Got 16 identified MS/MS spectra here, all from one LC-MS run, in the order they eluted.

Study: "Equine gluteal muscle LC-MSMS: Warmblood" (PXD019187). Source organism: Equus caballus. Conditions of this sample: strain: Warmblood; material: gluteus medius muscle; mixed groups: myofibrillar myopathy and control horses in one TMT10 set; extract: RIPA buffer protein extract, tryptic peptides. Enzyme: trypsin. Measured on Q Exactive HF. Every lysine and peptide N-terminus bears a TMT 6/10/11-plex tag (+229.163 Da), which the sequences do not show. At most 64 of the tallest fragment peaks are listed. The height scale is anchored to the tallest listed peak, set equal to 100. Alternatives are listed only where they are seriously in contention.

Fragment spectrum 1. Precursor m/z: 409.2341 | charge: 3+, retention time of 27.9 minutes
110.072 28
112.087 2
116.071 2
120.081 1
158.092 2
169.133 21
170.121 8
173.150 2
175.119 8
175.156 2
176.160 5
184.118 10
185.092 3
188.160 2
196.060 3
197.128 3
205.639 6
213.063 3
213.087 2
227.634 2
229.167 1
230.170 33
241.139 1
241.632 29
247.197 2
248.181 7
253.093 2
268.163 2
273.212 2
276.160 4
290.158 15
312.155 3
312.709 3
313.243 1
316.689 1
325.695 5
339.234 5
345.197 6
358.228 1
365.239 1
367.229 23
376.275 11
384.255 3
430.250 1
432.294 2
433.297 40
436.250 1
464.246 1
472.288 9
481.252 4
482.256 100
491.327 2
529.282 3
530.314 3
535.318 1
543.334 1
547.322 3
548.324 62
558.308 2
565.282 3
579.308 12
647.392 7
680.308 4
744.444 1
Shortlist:
  HDPVDGK (99%)
Modifications: only the fixed ones
Precursor error: -5.2 ppm
Cleavages seen: 6 of 6
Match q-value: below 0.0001
Fragment ions: imm. H at 110.072 | PV-CO internal at 169.133 | b1++ at 184.118 | DP-CO internal at 185.092 | PV internal at 197.128 | DP internal at 213.087 | tag ion at 230.170 | b2++ at 241.632 | b3++ at 290.158 | DPV internal at 312.155 | a1 at 339.234 | b1 at 367.229 | y1 at 376.275 | y2 at 433.297 | b2-H2O at 464.246 | b2 at 482.256 | y3-H2O at 530.314 | y3 at 548.324 | b3 at 579.308 | y4 at 647.392 | y5 at 744.444

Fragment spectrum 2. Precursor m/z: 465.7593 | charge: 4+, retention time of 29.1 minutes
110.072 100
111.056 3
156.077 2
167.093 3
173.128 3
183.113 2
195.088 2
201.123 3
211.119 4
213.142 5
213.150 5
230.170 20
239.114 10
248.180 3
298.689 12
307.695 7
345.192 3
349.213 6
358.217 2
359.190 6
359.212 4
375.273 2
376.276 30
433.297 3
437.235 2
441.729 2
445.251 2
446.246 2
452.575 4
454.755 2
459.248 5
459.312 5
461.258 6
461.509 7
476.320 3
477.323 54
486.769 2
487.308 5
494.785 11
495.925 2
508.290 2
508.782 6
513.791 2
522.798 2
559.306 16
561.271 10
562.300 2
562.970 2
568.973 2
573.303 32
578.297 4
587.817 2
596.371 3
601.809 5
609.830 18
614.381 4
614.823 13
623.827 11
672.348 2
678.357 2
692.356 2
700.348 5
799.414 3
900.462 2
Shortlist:
  ESDRVTVETHTK (99%)
Modifications: only the fixed ones
Precursor error: -3.9 ppm
Cleavages seen: 11 of 11
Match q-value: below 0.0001
Fragment ions: imm. H at 110.072 | VT-CO internal at 173.128 | VT-H2O internal at 183.113 | VT internal at 201.123 | TH-CO internal at 211.119 | tag ion at 230.170 | TH internal at 239.114 | y3-H2O++ at 298.689 | y3++ at 307.695 | y4-H2O++ at 349.213 | y4++ at 358.217 | b4++ at 359.190 | b1 at 359.212 | y1 at 376.276 | b2 at 446.246 | b6++ at 459.248 | y2-H2O at 459.312 | p-H2O++++ at 461.258 | p-NH3++++ at 461.509 | y2 at 477.323 | b7++ at 508.782 | y7-H2O++ at 513.791 | y7++ at 522.798 | b3 at 561.271 | b8++ at 573.303 | y3-H2O at 596.371 | y3 at 614.381 | b9-H2O++ at 614.823 | b9++ at 623.827 | b10++ at 692.356 | b4-NH3 at 700.348 | b5-NH3 at 799.414 | b6-NH3 at 900.462

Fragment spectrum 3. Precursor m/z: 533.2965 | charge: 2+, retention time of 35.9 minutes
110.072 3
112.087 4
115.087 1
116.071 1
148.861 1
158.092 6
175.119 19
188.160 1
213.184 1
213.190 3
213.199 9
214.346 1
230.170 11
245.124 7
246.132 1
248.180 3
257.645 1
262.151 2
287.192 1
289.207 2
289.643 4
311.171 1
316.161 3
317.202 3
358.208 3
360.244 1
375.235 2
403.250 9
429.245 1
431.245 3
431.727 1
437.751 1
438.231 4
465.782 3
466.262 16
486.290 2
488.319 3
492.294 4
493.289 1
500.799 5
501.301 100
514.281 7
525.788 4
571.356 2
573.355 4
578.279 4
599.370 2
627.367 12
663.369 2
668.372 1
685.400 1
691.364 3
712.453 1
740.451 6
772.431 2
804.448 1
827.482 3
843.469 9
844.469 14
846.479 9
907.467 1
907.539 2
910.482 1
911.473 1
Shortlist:
  SNM(+15.99)LLSR (99%)
Modifications: oxidation on M3
Precursor error: -6.3 ppm
Cleavages seen: 6 of 6
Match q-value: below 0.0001
Fragment ions: imm. R-NH3 at 112.087 | y1-NH3 at 158.092 | y1 at 175.119 | tag ion at 230.170 | y2-NH3 at 245.124 | y2-NH3 isotope at 246.132 | y2 at 262.151 | a1 at 289.207 | b1 at 317.202 | y3-NH3 at 358.208 | y3 at 375.235 | a2 at 403.250 | b2 at 431.245 | y4 at 488.319 | p-CH4SO++ at 501.301 | b3-CH4SO at 514.281 | y5-CH4SO at 571.356 | b3 at 578.279 | b4-CH4SO at 627.367 | a4 at 663.369 | y6-CH4SO at 685.400 | b4 at 691.364 | b5-CH4SO at 740.451 | b5 at 804.448 | b6-CH4SO at 827.482

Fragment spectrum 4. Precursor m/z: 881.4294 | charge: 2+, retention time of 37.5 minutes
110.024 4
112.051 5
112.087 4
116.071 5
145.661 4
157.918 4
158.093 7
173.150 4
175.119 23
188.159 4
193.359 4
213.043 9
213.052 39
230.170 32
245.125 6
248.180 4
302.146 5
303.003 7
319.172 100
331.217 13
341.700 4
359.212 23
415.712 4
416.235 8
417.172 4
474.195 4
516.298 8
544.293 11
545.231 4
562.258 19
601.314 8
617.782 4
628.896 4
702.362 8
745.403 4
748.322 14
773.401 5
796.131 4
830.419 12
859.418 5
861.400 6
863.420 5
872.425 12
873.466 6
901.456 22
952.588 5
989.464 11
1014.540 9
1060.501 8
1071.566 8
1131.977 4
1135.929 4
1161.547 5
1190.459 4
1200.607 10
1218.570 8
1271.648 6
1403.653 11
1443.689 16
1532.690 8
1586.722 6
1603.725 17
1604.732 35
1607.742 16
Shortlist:
  EGQGTAGALGEAGDGSR (99%)
Modifications: only the fixed ones
Precursor error: -2.8 ppm
Cleavages seen: 14 of 16
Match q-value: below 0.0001
Fragment ions: imm. R-NH3 at 112.087 | y1-NH3 at 158.093 | y1 at 175.119 | tag ion at 230.170 | y2-NH3 at 245.125 | y3-NH3 at 302.146 | y3 at 319.172 | a1 at 331.217 | b1 at 359.212 | b2 at 416.235 | y4-NH3 at 417.172 | y5-NH3 at 474.195 | a3 at 516.298 | b3 at 544.293 | y6-NH3 at 545.231 | y6 at 562.258 | b4 at 601.314 | b5 at 702.362 | a6 at 745.403 | y8 at 748.322 | b6 at 773.401 | b7 at 830.419 | y9 at 861.400 | p-H2O++ at 872.425 | a8 at 873.466 | b8 at 901.456 | y11 at 989.464 | b9 at 1014.540 | y12 at 1060.501 | b10 at 1071.566 | y13 at 1161.547 | b11 at 1200.607 | y14 at 1218.570 | b12 at 1271.648 | y16 at 1403.653 | b14 at 1443.689

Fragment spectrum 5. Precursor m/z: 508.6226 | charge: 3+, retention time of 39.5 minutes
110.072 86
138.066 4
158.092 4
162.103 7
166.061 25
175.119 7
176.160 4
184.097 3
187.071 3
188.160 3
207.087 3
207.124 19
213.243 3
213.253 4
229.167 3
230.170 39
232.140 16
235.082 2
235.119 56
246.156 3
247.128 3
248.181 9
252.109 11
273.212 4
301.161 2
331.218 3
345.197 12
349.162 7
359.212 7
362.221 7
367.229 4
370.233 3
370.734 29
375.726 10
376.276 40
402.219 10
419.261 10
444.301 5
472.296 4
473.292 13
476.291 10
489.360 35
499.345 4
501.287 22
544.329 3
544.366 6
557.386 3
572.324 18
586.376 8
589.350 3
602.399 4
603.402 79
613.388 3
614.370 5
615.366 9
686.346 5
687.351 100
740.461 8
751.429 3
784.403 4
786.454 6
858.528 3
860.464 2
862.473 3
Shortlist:
  DGVADPHNLK (99%)
Modifications: only the fixed ones
Precursor error: -3.3 ppm
Cleavages seen: 9 of 9
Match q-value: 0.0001
Fragment ions: imm. H at 110.072 | AD internal at 187.071 | PH-CO internal at 207.124 | tag ion at 230.170 | PH internal at 235.119 | HN internal at 252.109 | b1 at 345.197 | PHN internal at 349.162 | y4-NH3++ at 362.221 | y4++ at 370.734 | y1 at 376.276 | b2 at 402.219 | y5++ at 419.261 | a3 at 473.292 | y2 at 489.360 | b3 at 501.287 | a4 at 544.329 | b4 at 572.324 | y3-NH3 at 586.376 | y3 at 603.402 | b5 at 687.351 | y4 at 740.461 | b6 at 784.403

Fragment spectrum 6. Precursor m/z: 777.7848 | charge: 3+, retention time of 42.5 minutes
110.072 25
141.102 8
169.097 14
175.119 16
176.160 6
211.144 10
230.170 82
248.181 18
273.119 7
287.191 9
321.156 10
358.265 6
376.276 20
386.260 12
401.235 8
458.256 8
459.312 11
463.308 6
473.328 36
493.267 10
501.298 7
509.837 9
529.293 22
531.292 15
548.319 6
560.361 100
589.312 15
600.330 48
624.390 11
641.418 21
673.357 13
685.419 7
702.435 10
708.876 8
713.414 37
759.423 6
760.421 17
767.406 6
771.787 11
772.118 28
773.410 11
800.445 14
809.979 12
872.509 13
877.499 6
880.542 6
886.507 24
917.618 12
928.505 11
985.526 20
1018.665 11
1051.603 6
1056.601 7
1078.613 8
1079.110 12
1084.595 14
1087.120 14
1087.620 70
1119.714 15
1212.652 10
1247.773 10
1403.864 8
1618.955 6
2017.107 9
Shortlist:
  GNGAAISQGVQTTKPSK (99%)
Modifications: only the fixed ones
Precursor error: -8.6 ppm
Cleavages seen: 16 of 16
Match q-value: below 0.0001
Fragment ions: tag ion at 230.170 | SQG internal at 273.119 | b1 at 287.191 | y1-H2O at 358.265 | y1 at 376.276 | b2 at 401.235 | b3 at 458.256 | y4++ at 459.312 | y2 at 463.308 | a4 at 501.298 | y5++ at 509.837 | b4 at 529.293 | y3 at 560.361 | b5 at 600.330 | y7++ at 624.390 | a6 at 685.419 | y9++ at 702.435 | b6 at 713.414 | p-H2O+++ at 771.787 | p-NH3+++ at 772.118 | b7 at 800.445 | y11++ at 809.979 | b14-H2O++ at 877.499 | b14++ at 886.507 | y4 at 917.618 | b8 at 928.505 | b9 at 985.526 | y5 at 1018.665 | a10 at 1056.601 | b10 at 1084.595 | y6 at 1119.714 | b11 at 1212.652 | y7 at 1247.773 | y9 at 1403.864 | y11 at 1618.955

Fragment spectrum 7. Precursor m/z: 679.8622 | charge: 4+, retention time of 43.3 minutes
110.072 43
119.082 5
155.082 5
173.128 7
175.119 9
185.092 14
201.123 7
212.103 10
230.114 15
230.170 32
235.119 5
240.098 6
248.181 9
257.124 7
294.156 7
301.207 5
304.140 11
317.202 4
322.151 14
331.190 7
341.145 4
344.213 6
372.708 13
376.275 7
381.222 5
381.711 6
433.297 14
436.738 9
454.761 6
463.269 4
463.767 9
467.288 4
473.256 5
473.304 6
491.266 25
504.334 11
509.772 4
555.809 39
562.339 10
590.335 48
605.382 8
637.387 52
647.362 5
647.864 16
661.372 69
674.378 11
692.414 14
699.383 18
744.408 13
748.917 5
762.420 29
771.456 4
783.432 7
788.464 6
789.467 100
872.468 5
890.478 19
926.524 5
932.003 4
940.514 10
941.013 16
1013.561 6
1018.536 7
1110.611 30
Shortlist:
  SSSVATQQTTVSSIPSHPSTAGK (99%)
Modifications: only the fixed ones
Precursor error: -9.1 ppm
Cleavages seen: 18 of 22
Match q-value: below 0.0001
Fragment ions: imm. H at 110.072 | TV-CO internal at 173.128 | PS internal at 185.092 | TV internal at 201.123 | TQ-H2O internal at 212.103 | TQ internal at 230.114 | tag ion at 230.170 | HP internal at 235.119 | QQ internal at 257.124 | PSH-H2O internal at 304.140 | b1 at 317.202 | PSH internal at 322.151 | y1 at 376.275 | y2 at 433.297 | y7-H2O++ at 454.761 | a3 at 463.269 | y7++ at 463.767 | b3-H2O at 473.256 | b3 at 491.266 | y3 at 504.334 | y9++ at 555.809 | a4 at 562.339 | b4 at 590.335 | y4 at 605.382 | b5 at 661.372 | y5 at 692.414 | y12++ at 699.383 | b6-H2O at 744.408 | y13++ at 748.917 | b6 at 762.420 | y6-H2O at 771.456 | y6 at 789.467 | b7-H2O at 872.468 | b7 at 890.478 | y7 at 926.524 | y8 at 1013.561 | b8 at 1018.536 | y9 at 1110.611

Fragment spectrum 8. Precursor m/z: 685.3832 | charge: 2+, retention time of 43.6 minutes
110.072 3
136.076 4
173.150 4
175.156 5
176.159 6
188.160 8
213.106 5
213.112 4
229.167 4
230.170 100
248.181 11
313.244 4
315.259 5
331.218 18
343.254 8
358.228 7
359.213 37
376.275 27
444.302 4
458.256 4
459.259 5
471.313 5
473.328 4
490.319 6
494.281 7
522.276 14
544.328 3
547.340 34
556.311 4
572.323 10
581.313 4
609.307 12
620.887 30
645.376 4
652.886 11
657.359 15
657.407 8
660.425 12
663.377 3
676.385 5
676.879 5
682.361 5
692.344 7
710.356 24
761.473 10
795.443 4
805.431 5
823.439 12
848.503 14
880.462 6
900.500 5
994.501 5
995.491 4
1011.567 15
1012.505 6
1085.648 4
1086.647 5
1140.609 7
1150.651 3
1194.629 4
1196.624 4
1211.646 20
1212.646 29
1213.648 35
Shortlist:
  EYSTIGNK (99%)
Modifications: only the fixed ones
Precursor error: -9.9 ppm
Cleavages seen: 7 of 7
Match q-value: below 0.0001
Fragment ions: imm. Y at 136.076 | tag ion at 230.170 | a1 at 331.218 | b1 at 359.213 | y1 at 376.275 | y2 at 490.319 | a2 at 494.281 | b2 at 522.276 | y3 at 547.340 | a3 at 581.313 | b3 at 609.307 | y4 at 660.425 | p-H2O++ at 676.385 | p-NH3++ at 676.879 | a4 at 682.361 | b4-H2O at 692.344 | b4 at 710.356 | y5 at 761.473 | a5 at 795.443 | b5-H2O at 805.431 | b5 at 823.439 | y6 at 848.503 | b6 at 880.462 | b7 at 994.501 | b7 isotope at 995.491 | y7 at 1011.567

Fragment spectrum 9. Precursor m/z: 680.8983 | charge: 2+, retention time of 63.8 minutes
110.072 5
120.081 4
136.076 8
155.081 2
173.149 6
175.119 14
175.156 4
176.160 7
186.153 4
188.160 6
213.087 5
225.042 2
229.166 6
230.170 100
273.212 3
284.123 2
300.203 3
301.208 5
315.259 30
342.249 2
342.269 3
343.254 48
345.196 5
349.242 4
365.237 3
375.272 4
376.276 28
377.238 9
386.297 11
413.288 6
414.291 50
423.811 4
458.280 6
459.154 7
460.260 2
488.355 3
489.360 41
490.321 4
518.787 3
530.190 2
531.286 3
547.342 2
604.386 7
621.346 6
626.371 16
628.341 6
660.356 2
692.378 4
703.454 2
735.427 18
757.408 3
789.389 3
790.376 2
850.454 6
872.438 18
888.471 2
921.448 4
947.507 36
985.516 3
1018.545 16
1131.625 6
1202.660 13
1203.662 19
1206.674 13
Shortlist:
  LAPDMDLK (99%)
Modifications: only the fixed ones
Precursor error: -1.3 ppm
Cleavages seen: 7 of 7
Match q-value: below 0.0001
Fragment ions: PD internal at 213.087 | tag ion at 230.170 | APD internal at 284.123 | a1 at 315.259 | b1 at 343.254 | y1 at 376.276 | a2 at 386.297 | b2 at 414.291 | PDMD internal at 459.154 | y2 at 489.360 | y3 at 604.386 | b4 at 626.371 | y4 at 735.427 | b5 at 757.408 | y5 at 850.454 | b6 at 872.438 | y6 at 947.507 | b7 at 985.516 | y7 at 1018.545

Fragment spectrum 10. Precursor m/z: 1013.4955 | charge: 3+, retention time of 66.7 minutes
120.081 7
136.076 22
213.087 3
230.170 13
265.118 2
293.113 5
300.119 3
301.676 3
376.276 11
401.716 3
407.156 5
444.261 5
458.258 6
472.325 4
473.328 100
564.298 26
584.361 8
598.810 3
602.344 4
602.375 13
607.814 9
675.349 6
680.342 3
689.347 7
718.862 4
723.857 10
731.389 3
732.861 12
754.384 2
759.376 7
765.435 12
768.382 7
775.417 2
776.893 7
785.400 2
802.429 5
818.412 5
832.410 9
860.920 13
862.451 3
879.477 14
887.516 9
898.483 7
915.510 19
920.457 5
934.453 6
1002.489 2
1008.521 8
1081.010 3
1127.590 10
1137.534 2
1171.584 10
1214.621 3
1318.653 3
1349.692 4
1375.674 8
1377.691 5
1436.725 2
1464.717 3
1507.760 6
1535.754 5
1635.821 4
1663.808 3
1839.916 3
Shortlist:
  TRDEALPDSYSAQGFYENYEPK (99%)
Modifications: only the fixed ones
Precursor error: -2.1 ppm
Cleavages seen: 18 of 21
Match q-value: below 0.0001
Fragment ions: imm. F at 120.081 | imm. Y at 136.076 | PD internal at 213.087 | tag ion at 230.170 | YE-CO internal at 265.118 | YE internal at 293.113 | PDS internal at 300.119 | b3++ at 301.676 | y1 at 376.276 | b5++ at 401.716 | YEN internal at 407.156 | b6++ at 458.258 | y2 at 473.328 | b8++ at 564.298 | y3-H2O at 584.361 | b9-H2O++ at 598.810 | b3 at 602.344 | y3 at 602.375 | b9++ at 607.814 | b10-H2O++ at 680.342 | b10++ at 689.347 | b11-H2O++ at 723.857 | b4 at 731.389 | b11++ at 732.861 | b12-H2O++ at 759.376 | y4 at 765.435 | b12++ at 768.382 | b5-NH3 at 785.400 | b5 at 802.429 | b13++ at 832.410 | b14++ at 860.920 | y5-NH3 at 862.451 | y5 at 879.477 | a6 at 887.516 | b6-NH3 at 898.483 | b6 at 915.510 | b15++ at 934.453 | y6 at 1008.521 | b8 at 1127.590 | b18++ at 1137.534 | y7 at 1171.584 | b9 at 1214.621 | y8 at 1318.653 | a10 at 1349.692 | y9 at 1375.674 | b10 at 1377.691 | a11 at 1436.725 | b11 at 1464.717 | a12 at 1507.760 | b12 at 1535.754 | a13 at 1635.821 | b13 at 1663.808

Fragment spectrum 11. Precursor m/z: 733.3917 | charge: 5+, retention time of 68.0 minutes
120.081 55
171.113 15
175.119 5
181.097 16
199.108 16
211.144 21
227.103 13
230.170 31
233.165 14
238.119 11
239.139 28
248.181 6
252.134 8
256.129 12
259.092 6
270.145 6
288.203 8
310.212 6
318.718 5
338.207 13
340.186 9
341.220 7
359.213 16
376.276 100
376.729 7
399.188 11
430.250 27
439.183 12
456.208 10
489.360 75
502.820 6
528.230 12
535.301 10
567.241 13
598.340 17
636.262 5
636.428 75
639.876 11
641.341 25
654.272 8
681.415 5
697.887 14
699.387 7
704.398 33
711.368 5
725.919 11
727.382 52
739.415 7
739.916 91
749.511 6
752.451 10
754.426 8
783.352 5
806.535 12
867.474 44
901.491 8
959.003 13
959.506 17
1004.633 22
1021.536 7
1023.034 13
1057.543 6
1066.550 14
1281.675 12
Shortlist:
  EAPAEPPKEAPPEDQSPTAEEPTGIFLK (99%)
Modifications: only the fixed ones
Precursor error: -3.1 ppm
Cleavages seen: 17 of 27
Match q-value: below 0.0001
Fragment ions: imm. F at 120.081 | GI internal at 171.113 | PT-H2O internal at 181.097 | PT internal at 199.108 | EP internal at 227.103 | tag ion at 230.170 | PTG-H2O internal at 238.119 | PTA-H2O internal at 252.134 | PTG internal at 256.129 | EE internal at 259.092 | PTA internal at 270.145 | y3++ at 318.718 | b1 at 359.213 | y1 at 376.276 | PTAE internal at 399.188 | b2 at 430.250 | PPED internal at 439.183 | y2 at 489.360 | y7++ at 502.820 | PTAEE internal at 528.230 | PPEDQ internal at 567.241 | b4 at 598.340 | y3 at 636.428 | b8++ at 639.876 | PPEDQS internal at 654.272 | EPPK internal at 681.415 | a5 at 699.387 | b9++ at 704.398 | b5 at 727.382 | b10++ at 739.916 | y4 at 749.511 | PPKEA internal at 752.451 | y5 at 806.535 | b13++ at 901.491 | b14++ at 959.003 | b14++ isotope at 959.506 | y7 at 1004.633 | b15++ at 1023.034 | b16-H2O++ at 1057.543 | b16++ at 1066.550

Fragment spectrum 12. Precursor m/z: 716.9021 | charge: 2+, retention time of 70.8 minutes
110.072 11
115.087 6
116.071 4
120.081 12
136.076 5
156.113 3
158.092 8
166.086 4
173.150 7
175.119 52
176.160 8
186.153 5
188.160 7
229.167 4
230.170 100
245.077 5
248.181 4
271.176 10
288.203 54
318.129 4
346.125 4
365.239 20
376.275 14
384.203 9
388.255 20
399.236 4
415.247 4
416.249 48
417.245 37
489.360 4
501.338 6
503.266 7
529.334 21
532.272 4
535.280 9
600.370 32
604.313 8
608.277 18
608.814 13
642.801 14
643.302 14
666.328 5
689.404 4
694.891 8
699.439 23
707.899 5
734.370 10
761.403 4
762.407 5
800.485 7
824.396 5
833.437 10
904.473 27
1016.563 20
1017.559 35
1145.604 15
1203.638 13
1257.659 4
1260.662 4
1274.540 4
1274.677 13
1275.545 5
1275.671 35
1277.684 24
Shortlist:
  WIAVTTDEIR (99%)
Modifications: only the fixed ones
Precursor error: -2.0 ppm
Cleavages seen: 9 of 9
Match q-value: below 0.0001
Fragment ions: y1-NH3 at 158.092 | y1 at 175.119 | tag ion at 230.170 | DE internal at 245.077 | y2-NH3 at 271.176 | y2 at 288.203 | TTD internal at 318.129 | TDE internal at 346.125 | a1 at 388.255 | y3-H2O at 399.236 | b1 at 416.249 | y3 at 417.245 | a2 at 501.338 | b2 at 529.334 | y4 at 532.272 | b3 at 600.370 | b4 at 699.439 | p-H2O++ at 707.899 | y6 at 734.370 | b5 at 800.485 | y7 at 833.437 | y8 at 904.473 | b7 at 1016.563 | y9 at 1017.559 | b8 at 1145.604

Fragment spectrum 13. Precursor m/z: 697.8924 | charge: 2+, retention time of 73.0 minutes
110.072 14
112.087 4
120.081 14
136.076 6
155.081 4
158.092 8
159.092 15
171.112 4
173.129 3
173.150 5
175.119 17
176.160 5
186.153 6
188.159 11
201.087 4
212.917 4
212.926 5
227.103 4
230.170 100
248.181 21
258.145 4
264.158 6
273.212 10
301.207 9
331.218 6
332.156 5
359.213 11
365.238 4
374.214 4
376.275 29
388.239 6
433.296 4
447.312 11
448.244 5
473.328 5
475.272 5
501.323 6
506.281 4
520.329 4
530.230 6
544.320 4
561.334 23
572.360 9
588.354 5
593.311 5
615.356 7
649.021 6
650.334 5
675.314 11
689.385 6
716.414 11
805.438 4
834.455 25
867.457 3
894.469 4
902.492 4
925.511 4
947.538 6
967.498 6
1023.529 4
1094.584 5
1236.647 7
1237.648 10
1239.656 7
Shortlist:
  ASLAFDLVSSR (99%)
Modifications: only the fixed ones
Precursor error: -4.7 ppm
Cleavages seen: 7 of 10
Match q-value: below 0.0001
Fragment ions: imm. R-NH3 at 112.087 | imm. F at 120.081 | y1-NH3 at 158.092 | y1 at 175.119 | tag ion at 230.170 | a1 at 273.212 | b1 at 301.207 | y3-NH3 at 332.156 | b2 at 388.239 | a3 at 473.328 | b3 at 501.323 | y5 at 561.334 | b4 at 572.360 | p-NH3++ at 689.385 | b6 at 834.455 | y8 at 894.469 | b7 at 947.538 | y10 at 1094.584

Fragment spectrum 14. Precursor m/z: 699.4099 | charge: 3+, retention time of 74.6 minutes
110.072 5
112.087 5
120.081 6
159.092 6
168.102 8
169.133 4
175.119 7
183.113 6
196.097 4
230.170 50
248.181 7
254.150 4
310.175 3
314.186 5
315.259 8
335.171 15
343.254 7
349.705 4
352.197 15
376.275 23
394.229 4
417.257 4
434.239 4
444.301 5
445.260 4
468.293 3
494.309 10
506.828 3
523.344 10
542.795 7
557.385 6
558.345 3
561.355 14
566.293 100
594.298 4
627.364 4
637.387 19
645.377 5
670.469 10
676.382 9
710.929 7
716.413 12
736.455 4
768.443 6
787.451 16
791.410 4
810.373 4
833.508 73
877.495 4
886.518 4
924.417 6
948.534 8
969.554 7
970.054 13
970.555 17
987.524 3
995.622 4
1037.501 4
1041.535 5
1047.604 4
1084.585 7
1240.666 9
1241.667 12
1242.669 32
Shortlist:
  ITLLWRPPVDDGGAK (99%)
Modifications: only the fixed ones
Precursor error: -5.6 ppm
Cleavages seen: 10 of 14
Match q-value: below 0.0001
Fragment ions: imm. R-NH3 at 112.087 | imm. W at 159.092 | tag ion at 230.170 | a1 at 315.259 | b1 at 343.254 | y1 at 376.275 | b2 at 444.301 | b6++ at 506.828 | y9++ at 542.795 | b3 at 557.385 | y4 at 561.355 | b4 at 670.469 | y5 at 676.382 | b10++ at 710.929 | b11++ at 768.443 | y6 at 791.410 | y14++ at 877.495 | y8 at 987.524 | b6-NH3 at 995.622 | y9 at 1084.585

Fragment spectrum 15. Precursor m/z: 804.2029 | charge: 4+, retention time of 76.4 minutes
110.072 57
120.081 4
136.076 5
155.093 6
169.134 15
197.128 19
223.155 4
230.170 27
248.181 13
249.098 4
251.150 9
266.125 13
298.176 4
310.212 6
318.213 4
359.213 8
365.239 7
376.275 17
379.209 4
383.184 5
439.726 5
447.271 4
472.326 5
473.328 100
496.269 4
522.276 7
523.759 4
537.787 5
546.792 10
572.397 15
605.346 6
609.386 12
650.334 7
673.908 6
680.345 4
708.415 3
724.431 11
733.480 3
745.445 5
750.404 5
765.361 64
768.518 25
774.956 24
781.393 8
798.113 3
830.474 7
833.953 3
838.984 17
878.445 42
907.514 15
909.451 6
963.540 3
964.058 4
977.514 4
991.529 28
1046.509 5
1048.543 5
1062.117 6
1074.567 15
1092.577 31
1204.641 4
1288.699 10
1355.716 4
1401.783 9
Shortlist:
  EYQDLLNVKMALDIEIATYRK (90%)
Modifications: only the fixed ones
Precursor error: -8.2 ppm
Cleavages seen: 8 of 20
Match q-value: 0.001
Fragment ions: imm. Y at 136.076 | tag ion at 230.170 | b1 at 359.213 | y1 at 376.275 | b2 at 522.276 | b3 at 650.334 | b4 at 765.361 | b5 at 878.445 | a6 at 963.540 | b6 at 991.529 | b8 at 1204.641

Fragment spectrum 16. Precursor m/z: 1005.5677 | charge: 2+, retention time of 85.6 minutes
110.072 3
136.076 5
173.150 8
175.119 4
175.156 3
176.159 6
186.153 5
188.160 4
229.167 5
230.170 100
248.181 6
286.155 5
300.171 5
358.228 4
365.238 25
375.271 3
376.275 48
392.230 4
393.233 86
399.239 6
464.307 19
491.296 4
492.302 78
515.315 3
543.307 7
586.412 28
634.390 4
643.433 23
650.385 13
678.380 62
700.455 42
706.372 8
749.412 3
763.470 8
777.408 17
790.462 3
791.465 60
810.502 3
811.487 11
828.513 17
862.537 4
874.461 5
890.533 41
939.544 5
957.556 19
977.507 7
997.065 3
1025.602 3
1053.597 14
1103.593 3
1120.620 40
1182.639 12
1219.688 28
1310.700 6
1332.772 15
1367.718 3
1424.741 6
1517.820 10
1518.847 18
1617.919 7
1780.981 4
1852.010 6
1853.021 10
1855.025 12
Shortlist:
  YVWLVYEQGGPLK (99%)
Modifications: only the fixed ones
Precursor error: -9.1 ppm
Cleavages seen: 11 of 12
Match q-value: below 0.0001
Fragment ions: imm. Y at 136.076 | tag ion at 230.170 | VW internal at 286.155 | WL internal at 300.171 | a1 at 365.238 | y1 at 376.275 | b1 at 393.233 | VWL internal at 399.239 | a2 at 464.307 | b2 at 492.302 | y3 at 586.412 | y4 at 643.433 | a3 at 650.385 | b3 at 678.380 | y5 at 700.455 | a4 at 763.470 | b4 at 791.465 | y6-NH3 at 811.487 | y6 at 828.513 | a5 at 862.537 | b5 at 890.533 | y7-H2O at 939.544 | y7 at 957.556 | p-NH3++ at 997.065 | a6 at 1025.602 | b6 at 1053.597 | y8-NH3 at 1103.593 | y8 at 1120.620 | b7 at 1182.639 | y9 at 1219.688 | b8 at 1310.700 | y10 at 1332.772 | b9 at 1367.718 | b10 at 1424.741 | y11 at 1518.847 | y12 at 1617.919